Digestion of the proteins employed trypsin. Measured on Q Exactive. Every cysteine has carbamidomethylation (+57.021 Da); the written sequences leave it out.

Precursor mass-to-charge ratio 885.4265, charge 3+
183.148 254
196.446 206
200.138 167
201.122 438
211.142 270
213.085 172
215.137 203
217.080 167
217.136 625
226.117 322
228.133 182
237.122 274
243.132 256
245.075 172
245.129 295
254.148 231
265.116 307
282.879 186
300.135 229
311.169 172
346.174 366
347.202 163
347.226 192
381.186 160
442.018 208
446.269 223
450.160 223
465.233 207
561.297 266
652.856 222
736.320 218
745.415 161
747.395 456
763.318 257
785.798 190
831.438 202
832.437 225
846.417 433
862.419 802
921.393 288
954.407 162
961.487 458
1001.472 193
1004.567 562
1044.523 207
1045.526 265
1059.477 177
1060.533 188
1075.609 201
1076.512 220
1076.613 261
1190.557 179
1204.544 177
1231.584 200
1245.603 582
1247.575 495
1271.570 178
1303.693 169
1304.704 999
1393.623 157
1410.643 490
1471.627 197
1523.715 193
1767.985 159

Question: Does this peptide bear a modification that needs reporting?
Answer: None to report.

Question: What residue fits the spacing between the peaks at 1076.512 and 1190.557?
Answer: The spacing comes out at 114.045. That corresponds to asparagine (N), residue mass 114.043.

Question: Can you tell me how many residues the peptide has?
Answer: Residues: 25.

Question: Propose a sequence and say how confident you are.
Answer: ASPSSTEFNPLIYGNDVDSVDVATR
Chance of being right: 99%
Other candidates: -

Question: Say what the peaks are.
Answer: 228.133 = a3 | 347.202 = y3 | 446.269 = y4 | 450.160 = int. YGND | 561.297 = y5 | 747.395 = y7 | 862.419 = y8 | 921.393 = b9 | 961.487 = y9 | 1059.477 = y10-17 | 1076.512 = y10 | 1190.557 = y11 | 1247.575 = y12 | 1393.623 = y13-17 | 1410.643 = y13 | 1523.715 = y14

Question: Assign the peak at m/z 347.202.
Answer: The annotation at m/z 347.202 is y3, which stands for the last 3 residues (ATR), charge 1+.

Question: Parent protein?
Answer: MAP kinase-activating death domain protein (MADD, A0A671Y361), residues 496 to 520.

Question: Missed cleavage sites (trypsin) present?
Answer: Count: 0.